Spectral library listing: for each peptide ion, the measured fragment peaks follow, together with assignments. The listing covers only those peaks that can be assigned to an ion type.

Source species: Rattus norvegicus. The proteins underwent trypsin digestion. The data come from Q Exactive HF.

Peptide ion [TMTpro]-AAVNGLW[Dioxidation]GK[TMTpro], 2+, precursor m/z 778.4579
159.092	1% (immonium W)
305.214	11% (tag ion)
348.257	6% (a1)
376.252	17% (b1)
419.294	2% (a2)
447.289	18% (b2)
451.320	14% (y1)
508.341	9% (y2)
518.362	3% (a3)
546.357	13% (b3)
660.400	9% (b4)
709.384	9% (y3-NH3)
717.421	7% (b5)
726.411	11% (y3)
769.454	4% (precursor-H2O^2)
802.511	4% (a6)
830.506	9% (b6)
839.495	3% (y4)
896.516	12% (y5)
993.533	2% (y6-NH3)
1010.559	17% (y6)
1048.576	6% (b7)
1105.599	2% (b8)
1109.629	7% (y7)
1180.664	11% (y8)
1555.908	100% (precursor)
Assignment confidence: fairly confident

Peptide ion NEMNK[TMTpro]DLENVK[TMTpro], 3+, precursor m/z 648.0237
216.098	31% (a2)
226.082	17% (b2-H2O)
244.093	45% (b2)
246.090	3% (internal-MN)
305.214	28% (tag ion)
357.122	5% (b3-H2O)
375.133	12% (b3)
451.320	100% (y1)
547.353	14% (internal-NK[TMTpro])
548.334	13% (internal-K[TMTpro]D)
550.388	34% (y2)
661.422	4% (internal-K[TMTpro]DL)
662.380	35% (internal-NK[TMTpro]D)
664.431	54% (y3)
678.395	11% (internal-MNK[TMTpro])
775.458	27% (y4-H2O)
790.465	4% (internal-K[TMTpro]DLE)
793.418	35% (internal-MNK[TMTpro]D)
793.474	45% (y4)
904.450	8% (b5-NH3)
906.563	11% (y5)
921.475	8% (b5)
1019.477	10% (b6-NH3)
1021.585	12% (y6)
1036.501	12% (b6)
1149.590	8% (b7)
1453.888	7% (y7)
1567.929	11% (y8)
1698.971	6% (y9)
Assignment confidence: confident